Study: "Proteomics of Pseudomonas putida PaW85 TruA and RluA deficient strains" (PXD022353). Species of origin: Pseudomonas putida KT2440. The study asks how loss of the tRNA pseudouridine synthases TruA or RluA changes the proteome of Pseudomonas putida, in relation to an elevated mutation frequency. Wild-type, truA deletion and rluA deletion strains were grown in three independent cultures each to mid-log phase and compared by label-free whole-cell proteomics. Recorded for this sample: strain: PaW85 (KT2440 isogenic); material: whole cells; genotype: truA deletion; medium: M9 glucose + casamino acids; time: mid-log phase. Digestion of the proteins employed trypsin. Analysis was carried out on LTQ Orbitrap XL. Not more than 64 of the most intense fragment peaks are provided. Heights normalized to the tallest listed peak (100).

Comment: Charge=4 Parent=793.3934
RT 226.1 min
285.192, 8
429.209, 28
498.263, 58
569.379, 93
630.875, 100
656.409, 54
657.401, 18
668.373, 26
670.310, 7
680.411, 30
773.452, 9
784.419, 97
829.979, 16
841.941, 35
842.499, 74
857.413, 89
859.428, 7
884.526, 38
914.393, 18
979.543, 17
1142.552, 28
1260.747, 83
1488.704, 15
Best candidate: FSRPLTGGYYWC(+57.02)PPMSETGVDLSPLLRA
Confidence in the match: 0.60
Lower-ranked matches: n/a
Precursor neutral mass: 3169.544 Da
Peaks accounted for: y5^2+ 285.192; y5 569.379; y6 656.409; y15-H2O^2+ 784.419; y16^2+ 841.941; y8 884.526; b10 1142.552